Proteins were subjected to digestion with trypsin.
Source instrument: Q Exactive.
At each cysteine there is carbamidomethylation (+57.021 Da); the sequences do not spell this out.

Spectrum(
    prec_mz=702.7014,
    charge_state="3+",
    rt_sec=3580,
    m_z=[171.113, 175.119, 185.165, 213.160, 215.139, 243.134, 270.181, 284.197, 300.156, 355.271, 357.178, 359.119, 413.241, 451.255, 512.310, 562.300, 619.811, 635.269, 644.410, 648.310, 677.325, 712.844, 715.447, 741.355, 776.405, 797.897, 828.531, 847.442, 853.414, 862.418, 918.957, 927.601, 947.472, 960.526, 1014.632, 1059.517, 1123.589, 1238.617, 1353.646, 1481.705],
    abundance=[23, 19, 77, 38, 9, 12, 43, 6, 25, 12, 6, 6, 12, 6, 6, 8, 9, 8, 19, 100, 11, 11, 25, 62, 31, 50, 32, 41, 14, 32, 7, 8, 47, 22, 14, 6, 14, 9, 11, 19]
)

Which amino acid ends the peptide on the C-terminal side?
Arginine, R.

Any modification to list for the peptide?
No, none.

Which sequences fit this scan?
VLGLELGADDYLAKPFNDR 99%

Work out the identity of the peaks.
648.310 = y5, 185.165 = a2, 741.355 = y13^2+, 797.897 = y14^2+, 947.472 = y17^2+, 270.181 = b3, 847.442 = y7, 213.160 = b2, 862.418 = y15^2+, 776.405 = y6, 300.156 = int(GLE), 171.113 = int(LG), 960.526 = y8, 175.119 = y1, 1481.705 = y13, 853.414 = y15-18^2+, 1123.589 = y9, 413.241 = int(LGLE), 243.134 = int(LE), 1353.646 = y11, 712.844 = y12^2+, 677.325 = y11^2+, 1238.617 = y10, 619.811 = y10^2+, 215.139 = int(LE-28), 562.300 = y9^2+, 918.957 = y16^2+, 359.119 = int(GADD), 512.310 = b5, 357.178 = int(LGAD), 284.197 = int(LGL)
Further peaks fit a co-eluting peptide: FGGESVLAGSIIVR [z=2] - 644.410 = y6, 715.447 = y7, 828.531 = y8, 927.601 = y9, 1014.632 = y10